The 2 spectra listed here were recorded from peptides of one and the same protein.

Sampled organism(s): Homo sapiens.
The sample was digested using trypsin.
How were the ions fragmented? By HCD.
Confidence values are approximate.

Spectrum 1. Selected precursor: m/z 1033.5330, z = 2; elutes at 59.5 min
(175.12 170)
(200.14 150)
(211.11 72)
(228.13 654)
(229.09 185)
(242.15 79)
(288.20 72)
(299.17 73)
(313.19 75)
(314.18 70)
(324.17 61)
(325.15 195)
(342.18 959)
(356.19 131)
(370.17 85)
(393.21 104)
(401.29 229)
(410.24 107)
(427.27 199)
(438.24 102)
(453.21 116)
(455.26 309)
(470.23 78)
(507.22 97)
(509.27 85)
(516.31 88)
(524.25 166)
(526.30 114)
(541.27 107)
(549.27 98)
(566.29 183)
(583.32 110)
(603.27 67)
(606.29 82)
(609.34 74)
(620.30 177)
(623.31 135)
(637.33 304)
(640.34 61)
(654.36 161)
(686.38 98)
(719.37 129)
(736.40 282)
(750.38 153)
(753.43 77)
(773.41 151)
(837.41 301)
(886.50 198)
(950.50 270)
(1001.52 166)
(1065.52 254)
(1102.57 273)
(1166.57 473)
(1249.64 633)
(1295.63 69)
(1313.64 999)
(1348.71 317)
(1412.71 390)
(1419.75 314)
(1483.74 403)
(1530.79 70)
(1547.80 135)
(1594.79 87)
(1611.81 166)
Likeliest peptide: LNNLQAVFTDLSSM[+15.9949]DLIR
Confidence: very high
Alternative assignments: -
Peaks accounted for: 1313.64 = y_11, 342.18 = b_3, 228.13 = b_2, 1249.64 = y_11-CH4SO, 1166.57 = y_10, 1483.74 = y_13, 1412.71 = y_12, 1348.71 = y_12-CH4SO, 1419.75 = y_13-CH4SO, 455.26 = b_4, 637.33 = b_6-NH3, 837.41 = y_7, 736.40 = b_7-NH3, 1102.57 = y_10-CH4SO, 950.50 = y_8, 1065.52 = y_9, 401.29 = y_3, 886.50 = y_8-CH4SO, 325.15 = b_3-NH3, 229.09 = NN internal, 566.29 = b_5-NH3, 175.12 = y_1, 1611.81 = y_14, 1001.52 = y_9-CH4SO, 654.36 = b_6, 750.38 = y_6, 773.41 = y_7-CH4SO, 200.14 = a_2, 1547.80 = y_14-CH4SO, 356.19 = NLQ internal, 583.32 = b_5, 438.24 = b_4-NH3, 686.38 = y_6-CH4SO, 516.31 = y_4, 1594.79 = y_14-NH3, 242.15 = LQ internal, 470.23 = NNLQ internal, 313.19 = LQA internal, 299.17 = QAV internal, 288.20 = y_2, 211.11 = b_2-NH3, 314.18 = a_3, 1295.63 = y_11-H2O, 324.17 = b_3-H2O

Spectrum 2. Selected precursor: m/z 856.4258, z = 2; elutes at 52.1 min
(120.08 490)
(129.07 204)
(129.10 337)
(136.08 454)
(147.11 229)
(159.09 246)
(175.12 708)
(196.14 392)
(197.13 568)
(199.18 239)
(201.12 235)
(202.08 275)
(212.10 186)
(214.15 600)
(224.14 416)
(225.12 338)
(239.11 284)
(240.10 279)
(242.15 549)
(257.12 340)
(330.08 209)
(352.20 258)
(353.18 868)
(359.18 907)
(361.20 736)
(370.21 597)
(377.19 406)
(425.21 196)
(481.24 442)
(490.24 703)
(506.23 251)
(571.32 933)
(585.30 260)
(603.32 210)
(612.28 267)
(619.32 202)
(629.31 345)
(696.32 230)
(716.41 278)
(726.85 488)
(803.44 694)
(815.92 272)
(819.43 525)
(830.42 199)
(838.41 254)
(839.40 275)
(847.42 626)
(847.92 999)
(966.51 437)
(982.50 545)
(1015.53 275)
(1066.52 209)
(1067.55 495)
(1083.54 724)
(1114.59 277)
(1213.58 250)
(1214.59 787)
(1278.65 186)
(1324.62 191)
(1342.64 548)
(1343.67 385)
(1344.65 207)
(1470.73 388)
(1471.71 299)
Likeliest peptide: QLQQM[+15.9949]TYSLIEWR
Confidence: very high
Alternative assignments: -
Peaks accounted for: 847.92 = precursor-H2O 2+ isotope, 353.18 = b_3-NH3, 1214.59 = y_9, 361.20 = y_2, 175.12 = y_1, 490.24 = y_3, 803.44 = y_6, 847.42 = precursor-H2O 2+, 214.15 = a_2, 370.21 = b_3, 242.15 = b_2, 1342.64 = y_10, 1067.55 = y_8, 726.85 = y_11-H2O 2+, 136.08 = immonium Y, 481.24 = b_4-NH3, 966.51 = y_7, 224.14 = b_2-H2O, 257.12 = QQ internal, 225.12 = b_2-NH3, 716.41 = y_5, 352.20 = b_3-H2O, 159.09 = immonium W, 201.12 = SL internal, 603.32 = y_4, 1324.62 = y_10-H2O, 1278.65 = y_10-CH4SO

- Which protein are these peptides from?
  Dedicator of cytokinesis protein 5 (DOCK5, Q9H7D0).